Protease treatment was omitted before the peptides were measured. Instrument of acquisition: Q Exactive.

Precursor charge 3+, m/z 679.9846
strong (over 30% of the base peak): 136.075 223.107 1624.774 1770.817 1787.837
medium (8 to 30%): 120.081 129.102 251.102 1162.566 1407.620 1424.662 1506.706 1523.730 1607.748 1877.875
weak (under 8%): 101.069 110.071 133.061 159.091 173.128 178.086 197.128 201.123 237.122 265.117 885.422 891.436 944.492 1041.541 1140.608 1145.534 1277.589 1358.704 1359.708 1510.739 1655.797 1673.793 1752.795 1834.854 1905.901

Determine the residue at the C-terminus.
N, that is, asparagine.

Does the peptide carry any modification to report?
No, none.

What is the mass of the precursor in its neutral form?
First m/z − 1.00728, then × 3: 2036.932 Da.

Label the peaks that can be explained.
133.061  y1
891.436  y8
1162.566  y10
1277.589  y11
1424.662  y12
1523.730  y13
1624.774  y14
1787.837  y15
251.102  b2
1834.854  b15
1145.534  y10-NH3
1506.706  y13-NH3
1607.748  y14-NH3
1770.817  y15-NH3
885.422  y15-H2O++
223.107  a2
173.128  int TV-CO
201.123  int TV
237.122  int YT-CO
265.117  int YT
120.081  imm. F
136.075  imm. Y

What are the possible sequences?
SYYTVFDRDNNRVGFAN (prob. 99%)

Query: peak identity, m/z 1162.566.
You are looking at y10 at m/z 1162.566, which corresponds to the last 10 residues (RDNNRVGFAN), charge 1+.

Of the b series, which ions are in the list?
b2 and b15.

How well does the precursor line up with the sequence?
m/z calculated: 679.9853. Resulting error: -1.0 ppm.